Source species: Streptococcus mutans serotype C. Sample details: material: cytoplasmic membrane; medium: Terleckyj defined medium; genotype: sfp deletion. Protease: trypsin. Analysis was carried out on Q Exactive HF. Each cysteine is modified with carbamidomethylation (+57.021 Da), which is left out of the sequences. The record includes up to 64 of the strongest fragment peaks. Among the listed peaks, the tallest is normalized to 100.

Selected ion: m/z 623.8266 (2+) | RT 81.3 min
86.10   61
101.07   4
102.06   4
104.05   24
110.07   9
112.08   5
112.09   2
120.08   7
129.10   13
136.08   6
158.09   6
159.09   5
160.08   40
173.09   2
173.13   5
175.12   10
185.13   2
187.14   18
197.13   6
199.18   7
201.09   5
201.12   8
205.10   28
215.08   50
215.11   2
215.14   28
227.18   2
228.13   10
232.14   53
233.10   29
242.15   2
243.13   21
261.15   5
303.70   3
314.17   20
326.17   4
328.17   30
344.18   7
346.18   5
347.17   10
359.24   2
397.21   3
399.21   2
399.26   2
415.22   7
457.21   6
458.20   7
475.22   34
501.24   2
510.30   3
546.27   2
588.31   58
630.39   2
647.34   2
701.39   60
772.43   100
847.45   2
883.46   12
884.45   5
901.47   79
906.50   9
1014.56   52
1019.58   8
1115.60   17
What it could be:
#1 MTLEALIQDGR	high, 99%
Modified residues: none
Calculated monoisotopic mass: 1245.6387 Da
Explained intensity: 85%
Precursor neutral mass: 1245.639 Da
Residues whose order the peaks leave open: none
Ions assigned:
86.10   61 immonium L/I
101.07   4 immonium Q
102.06   4 immonium E
104.05   24 immonium M
110.07   9 n/a
112.08   5 n/a
112.09   2 immonium R-NH3
120.08   7 n/a
129.10   13 n/a
136.08   6 n/a
158.09   6 y1-NH3
159.09   5 n/a
160.08   40 n/a
173.09   2 int EA-CO
173.13   5 n/a
175.12   10 y1
185.13   2 int AL
187.14   18 int TL-CO
197.13   6 int TL-H2O
199.18   7 int LI-CO
201.09   5 int EA
201.12   8 n/a
205.10   28 a2
215.08   50 b2-H2O
215.11   2 n/a
215.14   28 int TL
227.18   2 int LI
228.13   10 n/a
232.14   53 y2
233.10   29 b2
242.15   2 int IQ
243.13   21 int LE
261.15   5 n/a
303.70   3 n/a
314.17   20 int LEA
326.17   4 int TLE-H2O
328.17   30 b3-H2O
344.18   7 int TLE
346.18   5 b3
347.17   10 y3
359.24   2 n/a
397.21   3 n/a
399.21   2 n/a
399.26   2 n/a
415.22   7 int TLEA
457.21   6 b4-H2O
458.20   7 y4-NH3
475.22   34 b4
501.24   2 n/a
510.30   3 n/a
546.27   2 n/a
588.31   58 y5
630.39   2 n/a
647.34   2 n/a
701.39   60 y6
772.43   100 b7
847.45   2 n/a
883.46   12 b8-NH3
884.45   5 y8-NH3
901.47   79 y8
906.50   9 n/a
1014.56   52 y9
1019.58   8 n/a
1115.60   17 y10